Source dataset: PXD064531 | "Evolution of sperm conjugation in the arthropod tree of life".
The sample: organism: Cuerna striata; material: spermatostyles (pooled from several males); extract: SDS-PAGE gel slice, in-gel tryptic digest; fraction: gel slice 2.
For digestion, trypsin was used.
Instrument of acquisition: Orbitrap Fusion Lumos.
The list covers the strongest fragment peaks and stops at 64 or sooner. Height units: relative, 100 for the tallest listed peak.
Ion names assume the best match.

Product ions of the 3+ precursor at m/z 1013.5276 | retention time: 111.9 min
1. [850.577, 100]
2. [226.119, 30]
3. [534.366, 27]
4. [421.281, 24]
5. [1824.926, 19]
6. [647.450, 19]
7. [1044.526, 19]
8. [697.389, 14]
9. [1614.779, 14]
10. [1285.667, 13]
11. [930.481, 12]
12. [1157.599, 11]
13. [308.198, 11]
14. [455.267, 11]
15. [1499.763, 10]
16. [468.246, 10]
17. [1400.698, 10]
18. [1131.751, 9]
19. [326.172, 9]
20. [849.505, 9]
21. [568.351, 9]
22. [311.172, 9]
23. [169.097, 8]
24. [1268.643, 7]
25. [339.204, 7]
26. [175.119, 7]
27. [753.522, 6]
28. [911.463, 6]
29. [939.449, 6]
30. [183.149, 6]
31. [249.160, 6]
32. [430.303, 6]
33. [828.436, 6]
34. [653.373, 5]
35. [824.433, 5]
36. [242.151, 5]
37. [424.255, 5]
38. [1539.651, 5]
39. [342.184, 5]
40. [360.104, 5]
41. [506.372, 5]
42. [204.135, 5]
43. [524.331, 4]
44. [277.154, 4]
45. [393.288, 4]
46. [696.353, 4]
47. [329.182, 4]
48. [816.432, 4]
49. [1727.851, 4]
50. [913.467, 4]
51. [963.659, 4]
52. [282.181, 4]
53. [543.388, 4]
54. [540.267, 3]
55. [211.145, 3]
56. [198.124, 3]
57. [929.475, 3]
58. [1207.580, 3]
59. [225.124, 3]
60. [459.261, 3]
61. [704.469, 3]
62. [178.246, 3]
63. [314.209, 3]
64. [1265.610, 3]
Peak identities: 204.135 -> y2 | 430.303 -> y4 | 543.388 -> y5 | 753.522 -> y7 | 850.577 -> y8 | 963.659 -> y9 | 1131.751 -> y11 | 824.433 -> b8 | 282.181 -> internal-PAI | 308.198 -> internal-IPP | 342.184 -> internal-PPF | 421.281 -> internal-IPPI | 455.267 -> internal-PPFL | 534.366 -> internal-PPIIL | 568.351 -> internal-PPFLL | 647.450 -> internal-PPIILI | 697.389 -> internal-PPFLLE
Rank 1: GSPQPPFLLEMTYNGC(+57.02)DPAIPPIILIGK, probability 0.90
Modified residues: carbamidomethylation on C16; Chemical formula: C140H220N32O39S2; Explained intensity: 44%; Observed mass: 3037.561 Da; Order not shown by the fragments: G1-L8, L9-D17, P18-A19, P22-I23, G27-K28